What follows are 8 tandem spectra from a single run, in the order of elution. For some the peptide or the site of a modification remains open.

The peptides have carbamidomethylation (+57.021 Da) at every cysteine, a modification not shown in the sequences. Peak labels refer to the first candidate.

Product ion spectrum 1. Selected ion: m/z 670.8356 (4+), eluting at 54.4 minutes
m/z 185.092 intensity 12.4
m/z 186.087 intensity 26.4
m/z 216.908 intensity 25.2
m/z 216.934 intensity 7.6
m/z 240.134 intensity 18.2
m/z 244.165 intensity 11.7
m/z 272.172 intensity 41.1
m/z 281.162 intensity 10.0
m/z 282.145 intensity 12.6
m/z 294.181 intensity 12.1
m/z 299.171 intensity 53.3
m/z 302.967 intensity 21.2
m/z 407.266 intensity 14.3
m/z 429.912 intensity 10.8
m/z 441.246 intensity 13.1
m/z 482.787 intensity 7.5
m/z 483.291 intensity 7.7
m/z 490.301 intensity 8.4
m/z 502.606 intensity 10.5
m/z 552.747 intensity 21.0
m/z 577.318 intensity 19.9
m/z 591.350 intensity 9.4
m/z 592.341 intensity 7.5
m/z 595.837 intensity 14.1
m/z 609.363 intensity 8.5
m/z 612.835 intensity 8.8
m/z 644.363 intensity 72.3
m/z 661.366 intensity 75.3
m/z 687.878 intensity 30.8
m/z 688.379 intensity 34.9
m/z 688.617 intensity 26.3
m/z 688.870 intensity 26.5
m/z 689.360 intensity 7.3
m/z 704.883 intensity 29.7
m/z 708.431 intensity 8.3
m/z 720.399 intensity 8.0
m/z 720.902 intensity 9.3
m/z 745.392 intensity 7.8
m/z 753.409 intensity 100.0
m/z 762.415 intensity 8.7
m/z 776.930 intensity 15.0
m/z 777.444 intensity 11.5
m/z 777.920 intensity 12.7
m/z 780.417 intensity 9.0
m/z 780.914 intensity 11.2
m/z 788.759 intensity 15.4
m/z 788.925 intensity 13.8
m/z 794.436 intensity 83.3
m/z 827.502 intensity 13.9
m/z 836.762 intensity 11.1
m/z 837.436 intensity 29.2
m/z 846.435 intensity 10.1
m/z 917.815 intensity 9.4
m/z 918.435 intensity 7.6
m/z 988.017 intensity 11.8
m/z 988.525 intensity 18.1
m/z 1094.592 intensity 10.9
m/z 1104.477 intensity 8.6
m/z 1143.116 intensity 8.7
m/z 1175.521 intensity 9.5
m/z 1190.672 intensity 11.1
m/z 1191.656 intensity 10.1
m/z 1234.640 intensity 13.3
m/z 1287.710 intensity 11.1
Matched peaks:
272.172 y2
577.318 y10(2+)
612.835 y11(2+)
661.366 y12(2+)
441.246 y12(3+)
704.883 y13(2+)
753.409 y14(2+)
502.606 y14(3+)
788.925 y15(2+)
846.435 y16(2+)
918.435 b8
1104.477 b10
552.747 b10(2+)
1175.521 b11
780.417 y15-NH3(2+)
837.436 y16-H2O(2+)
282.145 b3-H2O
780.914 y15-NH3(2+) M+1
Top candidate: IGEKMETEADAPSPAPSLGERLEPR [90%]
Molecular formula: C113H186N32O41S | Theoretical neutral mass: 2679.3174 Da | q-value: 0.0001 | Order taken from the database: I1-E8, P16-E23, P24-R25

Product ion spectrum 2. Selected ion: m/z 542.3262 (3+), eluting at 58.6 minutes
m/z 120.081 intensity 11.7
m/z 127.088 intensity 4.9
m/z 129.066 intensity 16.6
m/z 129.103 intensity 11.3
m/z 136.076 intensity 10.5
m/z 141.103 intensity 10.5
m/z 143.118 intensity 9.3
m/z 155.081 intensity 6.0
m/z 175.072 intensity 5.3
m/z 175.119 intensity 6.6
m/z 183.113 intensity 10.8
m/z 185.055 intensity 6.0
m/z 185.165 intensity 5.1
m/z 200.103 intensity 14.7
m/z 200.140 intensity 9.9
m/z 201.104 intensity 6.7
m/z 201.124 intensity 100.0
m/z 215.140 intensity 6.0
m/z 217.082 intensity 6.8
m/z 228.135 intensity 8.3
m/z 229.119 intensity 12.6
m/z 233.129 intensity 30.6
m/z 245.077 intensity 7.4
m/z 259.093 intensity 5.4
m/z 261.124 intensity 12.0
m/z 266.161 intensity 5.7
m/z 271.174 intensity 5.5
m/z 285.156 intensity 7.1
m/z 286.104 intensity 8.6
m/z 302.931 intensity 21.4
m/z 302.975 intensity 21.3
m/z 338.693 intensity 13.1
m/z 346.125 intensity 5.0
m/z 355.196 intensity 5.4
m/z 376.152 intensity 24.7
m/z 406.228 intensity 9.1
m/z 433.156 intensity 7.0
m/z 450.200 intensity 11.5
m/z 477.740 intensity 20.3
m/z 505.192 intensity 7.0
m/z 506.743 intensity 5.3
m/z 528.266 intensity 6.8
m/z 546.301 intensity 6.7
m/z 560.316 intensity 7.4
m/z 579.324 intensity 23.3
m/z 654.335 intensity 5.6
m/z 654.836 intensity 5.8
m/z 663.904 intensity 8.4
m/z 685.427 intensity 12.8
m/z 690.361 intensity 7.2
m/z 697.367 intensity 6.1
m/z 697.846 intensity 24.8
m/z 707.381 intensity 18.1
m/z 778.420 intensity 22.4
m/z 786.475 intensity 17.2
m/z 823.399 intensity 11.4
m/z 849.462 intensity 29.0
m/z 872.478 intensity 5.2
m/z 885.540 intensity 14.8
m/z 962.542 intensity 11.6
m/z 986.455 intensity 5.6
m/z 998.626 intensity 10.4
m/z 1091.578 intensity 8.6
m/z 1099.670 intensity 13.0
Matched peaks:
685.427 y6
786.475 y7
885.540 y8
998.626 y9
1099.670 y10
663.904 y12(2+)
129.066 b2
200.103 b3
129.103 y1-H2O
Top candidate: GAAVNLTLVTPEKAIK [90%]
Molecular formula: C73H129N19O22 | Theoretical neutral mass: 1623.9560 Da | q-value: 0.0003 | Order taken from the database: G1-A2, N5-L6, P11-K16

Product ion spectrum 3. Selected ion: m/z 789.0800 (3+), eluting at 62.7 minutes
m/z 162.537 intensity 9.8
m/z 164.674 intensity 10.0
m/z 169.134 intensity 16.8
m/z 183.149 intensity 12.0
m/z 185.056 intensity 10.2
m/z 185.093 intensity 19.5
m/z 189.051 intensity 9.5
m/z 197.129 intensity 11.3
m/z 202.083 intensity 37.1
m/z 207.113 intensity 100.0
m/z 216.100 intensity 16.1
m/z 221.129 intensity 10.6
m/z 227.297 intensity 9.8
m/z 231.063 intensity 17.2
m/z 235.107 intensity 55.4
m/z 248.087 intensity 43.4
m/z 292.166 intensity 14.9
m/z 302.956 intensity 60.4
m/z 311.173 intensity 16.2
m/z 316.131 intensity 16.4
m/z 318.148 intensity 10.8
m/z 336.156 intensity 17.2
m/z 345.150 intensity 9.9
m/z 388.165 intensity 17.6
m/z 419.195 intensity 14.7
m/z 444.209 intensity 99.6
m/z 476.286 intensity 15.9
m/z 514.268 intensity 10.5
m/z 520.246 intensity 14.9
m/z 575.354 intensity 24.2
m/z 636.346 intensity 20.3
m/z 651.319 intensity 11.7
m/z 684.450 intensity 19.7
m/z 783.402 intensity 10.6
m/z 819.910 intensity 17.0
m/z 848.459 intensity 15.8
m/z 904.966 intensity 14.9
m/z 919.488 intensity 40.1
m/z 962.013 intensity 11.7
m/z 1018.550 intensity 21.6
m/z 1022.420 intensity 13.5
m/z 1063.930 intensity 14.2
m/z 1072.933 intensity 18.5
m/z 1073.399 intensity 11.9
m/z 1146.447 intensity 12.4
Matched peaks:
248.087 y2
444.209 y4
848.459 y7
919.488 y8
1018.550 y9
235.107 b2
336.156 b3
904.966 b16(2+)
231.063 y2-NH3
318.148 b3-H2O
419.195 b4-H2O
520.246 b5-H2O
207.113 a2
783.402 precursor-NH3(3+)
169.134 internal PV-CO
197.129 internal PV
202.083 internal NS
292.166 internal YK
311.173 internal PVN
476.286 internal AYKI
Top candidate: SFTTTIHKVNSMVAYKIPVND [90%]
Molecular formula: C106H169N27O32S | Theoretical neutral mass: 2364.2148 Da | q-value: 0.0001 | Order taken from the database: S1-F2, T4-M12, Y15-K16, P18-V19, N20-D21

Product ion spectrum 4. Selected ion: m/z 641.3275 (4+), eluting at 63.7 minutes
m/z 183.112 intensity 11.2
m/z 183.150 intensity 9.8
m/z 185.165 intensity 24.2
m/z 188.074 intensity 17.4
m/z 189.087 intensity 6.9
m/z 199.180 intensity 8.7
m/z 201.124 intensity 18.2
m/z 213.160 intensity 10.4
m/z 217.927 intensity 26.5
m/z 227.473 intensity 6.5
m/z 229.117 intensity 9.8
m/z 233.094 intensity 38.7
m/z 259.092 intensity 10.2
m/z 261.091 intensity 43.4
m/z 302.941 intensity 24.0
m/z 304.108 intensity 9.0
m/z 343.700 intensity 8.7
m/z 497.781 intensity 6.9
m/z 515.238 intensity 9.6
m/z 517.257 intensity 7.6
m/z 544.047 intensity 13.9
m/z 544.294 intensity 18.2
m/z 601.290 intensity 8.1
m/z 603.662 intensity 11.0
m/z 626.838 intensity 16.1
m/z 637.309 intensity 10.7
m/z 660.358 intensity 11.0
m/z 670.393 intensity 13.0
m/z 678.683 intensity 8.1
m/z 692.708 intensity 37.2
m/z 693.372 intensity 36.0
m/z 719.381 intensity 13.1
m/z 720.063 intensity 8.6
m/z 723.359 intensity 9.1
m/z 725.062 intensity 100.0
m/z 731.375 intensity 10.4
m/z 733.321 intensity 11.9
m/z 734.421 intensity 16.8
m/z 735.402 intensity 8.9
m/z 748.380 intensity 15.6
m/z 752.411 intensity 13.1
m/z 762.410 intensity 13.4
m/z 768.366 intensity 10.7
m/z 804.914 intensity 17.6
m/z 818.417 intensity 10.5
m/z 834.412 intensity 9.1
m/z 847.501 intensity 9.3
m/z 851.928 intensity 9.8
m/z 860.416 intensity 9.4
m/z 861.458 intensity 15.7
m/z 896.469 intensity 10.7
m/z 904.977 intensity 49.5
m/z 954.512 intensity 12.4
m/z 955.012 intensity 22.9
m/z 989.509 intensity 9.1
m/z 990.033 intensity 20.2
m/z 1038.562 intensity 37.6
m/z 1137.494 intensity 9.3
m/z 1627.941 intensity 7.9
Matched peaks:
343.700 y6(2+)
626.838 y10(2+)
748.380 y12(2+)
804.914 y13(2+)
861.458 y14(2+)
904.977 y15(2+)
603.662 y15(3+)
954.512 y16(2+)
990.033 y17(2+)
660.358 y17(3+)
1038.562 y18(2+)
692.708 y18(3+)
725.062 y19(3+)
544.047 y19(4+)
261.091 b2
896.469 y15-NH3(2+)
233.094 a2
183.112 internal SL-H2O
201.124 internal SL
259.092 internal EE
544.294 y19(4+) M+1
955.012 y16(2+) M+1
Top candidate: MEEPPAVSLLQDWSRHPQGTKR [99%]
Molecular formula: C111H176N34O34S | Theoretical neutral mass: 2561.2809 Da | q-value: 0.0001 | Order taken from the database: M1-E2, Q11-D12, W13-H16, P17-R22

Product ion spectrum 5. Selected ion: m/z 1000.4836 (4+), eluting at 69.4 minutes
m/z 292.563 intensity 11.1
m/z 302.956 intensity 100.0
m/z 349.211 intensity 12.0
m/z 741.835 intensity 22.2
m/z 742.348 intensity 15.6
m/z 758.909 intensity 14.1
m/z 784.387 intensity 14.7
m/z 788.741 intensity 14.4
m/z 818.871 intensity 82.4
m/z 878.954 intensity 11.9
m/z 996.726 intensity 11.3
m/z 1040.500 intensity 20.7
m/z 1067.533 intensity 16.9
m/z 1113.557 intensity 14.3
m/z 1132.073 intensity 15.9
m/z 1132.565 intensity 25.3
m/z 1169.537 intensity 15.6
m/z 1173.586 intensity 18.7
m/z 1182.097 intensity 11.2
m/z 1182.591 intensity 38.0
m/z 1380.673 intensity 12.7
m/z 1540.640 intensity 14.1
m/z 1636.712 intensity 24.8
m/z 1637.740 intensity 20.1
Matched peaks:
349.211 y3
1040.500 y9
1169.537 y10
741.835 y13(2+)
1636.712 y15
818.871 y15(2+)
784.387 b7
1113.557 b10
1067.533 b19(2+)
1182.097 b21(2+)
1173.586 b21-NH3(2+)
Top candidate: TPKEEAQSLEDLAGFKELFQTPGPSEESMTDEKTTK [60%]

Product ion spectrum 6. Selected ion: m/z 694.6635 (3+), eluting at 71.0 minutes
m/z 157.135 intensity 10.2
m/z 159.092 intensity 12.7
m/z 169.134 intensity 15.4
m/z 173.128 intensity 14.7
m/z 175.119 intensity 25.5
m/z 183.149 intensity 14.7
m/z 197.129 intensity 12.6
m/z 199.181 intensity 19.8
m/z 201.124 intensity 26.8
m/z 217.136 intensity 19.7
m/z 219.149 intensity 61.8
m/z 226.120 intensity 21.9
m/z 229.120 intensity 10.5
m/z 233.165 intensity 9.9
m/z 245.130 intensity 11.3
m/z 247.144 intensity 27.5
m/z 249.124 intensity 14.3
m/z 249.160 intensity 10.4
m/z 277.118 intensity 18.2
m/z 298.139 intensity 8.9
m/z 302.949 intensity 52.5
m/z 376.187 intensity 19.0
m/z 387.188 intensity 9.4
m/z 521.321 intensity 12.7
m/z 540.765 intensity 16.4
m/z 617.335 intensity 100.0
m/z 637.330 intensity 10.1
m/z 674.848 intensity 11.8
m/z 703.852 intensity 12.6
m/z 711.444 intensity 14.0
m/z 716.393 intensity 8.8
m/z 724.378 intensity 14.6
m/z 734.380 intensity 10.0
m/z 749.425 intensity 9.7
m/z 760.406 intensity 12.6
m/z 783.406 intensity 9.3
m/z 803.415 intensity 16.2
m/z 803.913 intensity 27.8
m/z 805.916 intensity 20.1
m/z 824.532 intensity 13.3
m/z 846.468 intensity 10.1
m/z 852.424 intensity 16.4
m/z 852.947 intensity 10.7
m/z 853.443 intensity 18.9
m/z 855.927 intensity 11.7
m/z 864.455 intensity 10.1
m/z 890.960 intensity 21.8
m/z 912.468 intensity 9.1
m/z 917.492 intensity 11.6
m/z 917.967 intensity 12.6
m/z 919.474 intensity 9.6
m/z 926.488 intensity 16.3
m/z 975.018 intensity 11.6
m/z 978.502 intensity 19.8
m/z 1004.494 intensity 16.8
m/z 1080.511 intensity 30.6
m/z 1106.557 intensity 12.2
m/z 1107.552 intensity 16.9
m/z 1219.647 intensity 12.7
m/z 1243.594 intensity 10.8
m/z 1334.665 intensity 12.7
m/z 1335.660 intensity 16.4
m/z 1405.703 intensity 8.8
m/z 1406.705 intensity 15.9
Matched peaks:
175.119 y1
637.330 y5
852.424 y7
1080.511 y9
540.765 y9(2+)
1243.594 y10
159.092 Imm-W
Top candidate: AQEWQPVYPMSQLSFDR [90%]
Molecular formula: C94H136N24O28S | Theoretical neutral mass: 2080.9677 Da | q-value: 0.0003 | Order taken from the database: A1-V7, P9-M10, S11-Q12, L13-D16

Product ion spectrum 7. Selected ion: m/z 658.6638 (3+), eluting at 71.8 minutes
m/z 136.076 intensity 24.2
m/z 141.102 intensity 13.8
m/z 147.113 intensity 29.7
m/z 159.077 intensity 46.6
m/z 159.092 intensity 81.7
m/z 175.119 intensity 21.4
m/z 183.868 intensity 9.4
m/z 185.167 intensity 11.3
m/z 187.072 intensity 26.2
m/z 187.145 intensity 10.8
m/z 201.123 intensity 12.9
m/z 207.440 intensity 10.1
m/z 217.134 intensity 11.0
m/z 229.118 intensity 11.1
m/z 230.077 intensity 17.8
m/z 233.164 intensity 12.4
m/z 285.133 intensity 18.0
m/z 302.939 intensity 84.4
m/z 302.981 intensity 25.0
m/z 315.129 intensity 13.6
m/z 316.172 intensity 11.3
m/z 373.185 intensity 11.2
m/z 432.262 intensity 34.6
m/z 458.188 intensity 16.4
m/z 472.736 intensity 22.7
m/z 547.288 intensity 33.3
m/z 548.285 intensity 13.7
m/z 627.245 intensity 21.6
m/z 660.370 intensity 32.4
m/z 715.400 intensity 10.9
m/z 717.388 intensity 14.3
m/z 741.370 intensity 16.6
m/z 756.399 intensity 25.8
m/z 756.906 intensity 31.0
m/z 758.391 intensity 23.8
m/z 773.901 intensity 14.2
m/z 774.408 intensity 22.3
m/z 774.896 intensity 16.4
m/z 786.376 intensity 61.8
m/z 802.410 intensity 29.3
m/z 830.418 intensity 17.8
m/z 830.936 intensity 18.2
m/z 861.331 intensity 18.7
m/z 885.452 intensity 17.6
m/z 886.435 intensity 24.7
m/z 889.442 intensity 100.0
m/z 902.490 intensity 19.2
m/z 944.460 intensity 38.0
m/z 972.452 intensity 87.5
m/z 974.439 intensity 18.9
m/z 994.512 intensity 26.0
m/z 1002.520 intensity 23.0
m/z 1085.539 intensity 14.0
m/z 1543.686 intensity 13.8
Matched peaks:
147.113 y1
432.262 y3
547.288 y4
660.370 y5
774.408 y6
889.442 y7
1002.520 y8
187.072 b2
315.129 b3
786.376 b7
972.452 b8
1085.539 b9
756.399 y6-H2O
885.452 y14-H2O(2+)
159.077 a2
944.460 a8
201.123 internal LD-CO
229.118 internal LD
230.077 internal DN
458.188 internal DNID
159.092 Imm-W
Top candidate: DAQIRDSWLDNIDWVK [99%]
Molecular formula: C88H132N24O28 | Theoretical neutral mass: 1972.9643 Da | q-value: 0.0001 | Order taken from the database: D1-A2, I4-S7, W14-V15

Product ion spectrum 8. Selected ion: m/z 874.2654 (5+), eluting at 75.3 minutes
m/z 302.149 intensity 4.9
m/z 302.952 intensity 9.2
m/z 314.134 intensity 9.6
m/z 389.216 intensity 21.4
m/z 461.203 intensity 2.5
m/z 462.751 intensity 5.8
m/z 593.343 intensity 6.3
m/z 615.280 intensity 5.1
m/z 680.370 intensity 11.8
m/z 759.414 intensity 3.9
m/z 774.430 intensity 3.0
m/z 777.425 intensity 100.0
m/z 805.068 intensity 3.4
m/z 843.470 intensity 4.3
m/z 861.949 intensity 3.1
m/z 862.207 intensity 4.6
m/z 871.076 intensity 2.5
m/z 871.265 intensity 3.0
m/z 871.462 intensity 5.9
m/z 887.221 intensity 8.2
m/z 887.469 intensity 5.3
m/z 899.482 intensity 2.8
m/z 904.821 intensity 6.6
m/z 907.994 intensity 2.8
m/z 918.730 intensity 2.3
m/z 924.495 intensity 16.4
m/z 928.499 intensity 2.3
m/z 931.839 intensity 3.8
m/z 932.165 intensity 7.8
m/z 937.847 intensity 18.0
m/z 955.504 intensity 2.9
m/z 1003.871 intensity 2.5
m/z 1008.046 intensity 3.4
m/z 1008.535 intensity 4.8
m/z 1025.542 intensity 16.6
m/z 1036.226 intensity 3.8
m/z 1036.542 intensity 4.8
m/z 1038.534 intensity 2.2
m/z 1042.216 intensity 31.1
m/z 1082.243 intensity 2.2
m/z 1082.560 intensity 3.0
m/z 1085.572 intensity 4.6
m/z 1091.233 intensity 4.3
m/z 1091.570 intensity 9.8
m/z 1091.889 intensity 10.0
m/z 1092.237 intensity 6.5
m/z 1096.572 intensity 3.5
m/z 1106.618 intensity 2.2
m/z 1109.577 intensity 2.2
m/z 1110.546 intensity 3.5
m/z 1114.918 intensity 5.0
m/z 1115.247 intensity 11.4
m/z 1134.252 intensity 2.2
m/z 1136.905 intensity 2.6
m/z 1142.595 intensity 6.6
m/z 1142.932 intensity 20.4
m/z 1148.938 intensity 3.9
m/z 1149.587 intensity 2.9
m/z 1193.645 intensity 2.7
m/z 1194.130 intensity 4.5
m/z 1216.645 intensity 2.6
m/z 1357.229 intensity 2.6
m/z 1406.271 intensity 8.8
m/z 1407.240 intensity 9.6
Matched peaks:
593.343 y5
680.370 y6
777.425 y7
389.216 y7(2+)
924.495 y8
462.751 y8(2+)
1025.542 y9
1096.572 y10
1216.645 b11
843.470 b15(2+)
907.994 b16(2+)
1008.046 b18(2+)
1193.645 b21(2+)
904.821 b25(3+)
1406.271 b26(2+)
937.847 b26(3+)
1003.871 b28(3+)
1042.216 b29(3+)
1091.233 b30(3+)
1114.918 b31(3+)
759.414 y7-H2O
955.504 b9-H2O
899.482 b16-NH3(2+)
314.134 internal PTD
461.203 internal PTDF
1091.570 b30(3+) M+1
1115.247 b31(3+) M+1
Top candidate: SLSDTVEKLKDEVLKETVSQRPGATVPTDFATFPSSAFLR [90%]
Molecular formula: C194H312N50O64 | Theoretical neutral mass: 4366.2696 Da | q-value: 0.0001 | Order taken from the database: S1-D11, E12-K15, T17-V18, S19-R21, P22-T25, P27-T28, S36-R40

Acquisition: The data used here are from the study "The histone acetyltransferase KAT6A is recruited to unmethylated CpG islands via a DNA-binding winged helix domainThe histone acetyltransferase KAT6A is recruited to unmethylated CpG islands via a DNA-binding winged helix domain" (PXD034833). Organism of origin: Homo sapiens. The sample: strain: HEK293; material: cells; extract: FLAG immunoprecipitation. The peptides result from digestion with trypsin. Run on Q Exactive HF, fragmented with HCD.